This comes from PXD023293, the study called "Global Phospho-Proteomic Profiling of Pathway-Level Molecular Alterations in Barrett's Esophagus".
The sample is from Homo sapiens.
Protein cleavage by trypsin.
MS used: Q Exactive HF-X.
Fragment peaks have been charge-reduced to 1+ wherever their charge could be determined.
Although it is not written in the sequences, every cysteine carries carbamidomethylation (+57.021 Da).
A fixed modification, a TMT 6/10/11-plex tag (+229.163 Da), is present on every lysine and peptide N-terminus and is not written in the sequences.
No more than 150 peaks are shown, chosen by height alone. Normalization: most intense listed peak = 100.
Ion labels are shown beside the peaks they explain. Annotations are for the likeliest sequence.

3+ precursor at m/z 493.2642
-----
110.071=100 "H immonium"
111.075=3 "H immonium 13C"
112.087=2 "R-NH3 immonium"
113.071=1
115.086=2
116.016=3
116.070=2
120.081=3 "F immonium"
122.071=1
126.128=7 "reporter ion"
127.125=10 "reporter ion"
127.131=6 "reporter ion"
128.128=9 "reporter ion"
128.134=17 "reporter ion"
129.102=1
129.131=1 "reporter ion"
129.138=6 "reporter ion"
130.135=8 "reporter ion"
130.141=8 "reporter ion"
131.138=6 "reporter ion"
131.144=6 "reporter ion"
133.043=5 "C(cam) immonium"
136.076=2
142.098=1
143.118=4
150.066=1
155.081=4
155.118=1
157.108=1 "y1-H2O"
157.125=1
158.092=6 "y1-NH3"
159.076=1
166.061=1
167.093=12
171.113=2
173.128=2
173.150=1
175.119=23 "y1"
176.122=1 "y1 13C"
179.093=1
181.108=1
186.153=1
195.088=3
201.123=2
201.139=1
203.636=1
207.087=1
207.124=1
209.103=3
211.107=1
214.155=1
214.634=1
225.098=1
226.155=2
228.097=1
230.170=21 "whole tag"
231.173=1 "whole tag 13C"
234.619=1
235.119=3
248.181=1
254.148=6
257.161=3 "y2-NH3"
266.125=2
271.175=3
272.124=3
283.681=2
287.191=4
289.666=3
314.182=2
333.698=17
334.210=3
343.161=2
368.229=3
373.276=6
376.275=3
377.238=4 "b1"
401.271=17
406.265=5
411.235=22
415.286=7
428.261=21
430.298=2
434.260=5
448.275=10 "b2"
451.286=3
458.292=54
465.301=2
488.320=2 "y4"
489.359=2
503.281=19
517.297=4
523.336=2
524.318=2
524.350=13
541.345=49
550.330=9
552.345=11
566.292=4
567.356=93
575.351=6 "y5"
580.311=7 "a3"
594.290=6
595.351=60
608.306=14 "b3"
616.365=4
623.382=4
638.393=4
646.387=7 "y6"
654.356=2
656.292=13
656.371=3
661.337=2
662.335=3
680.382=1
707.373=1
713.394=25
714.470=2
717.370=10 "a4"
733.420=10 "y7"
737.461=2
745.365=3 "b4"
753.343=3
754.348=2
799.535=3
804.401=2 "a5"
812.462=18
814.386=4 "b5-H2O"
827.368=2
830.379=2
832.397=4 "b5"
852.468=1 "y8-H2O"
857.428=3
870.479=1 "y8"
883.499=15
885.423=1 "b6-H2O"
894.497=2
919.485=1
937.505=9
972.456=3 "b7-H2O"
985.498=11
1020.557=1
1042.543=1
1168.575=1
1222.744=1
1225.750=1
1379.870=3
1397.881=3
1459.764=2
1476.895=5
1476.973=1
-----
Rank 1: FACHSASLTVR
Certainty: 0.99
Modified residues: only the fixed ones
Chemical formula: C61[13C]4H105N18[15N]O18S
Calculated monoisotopic mass: 1476.7710 Da
Precursor error: -0.2 ppm
Cleavages seen: 8 of 10
Protein match: Non-POU domain-containing octamer-binding protein (NONO, Q15233)
Location: 143-153
Taxon: Homo sapiens
Observed mass: 1476.771 Da
Stretches of unproven order: L8-V10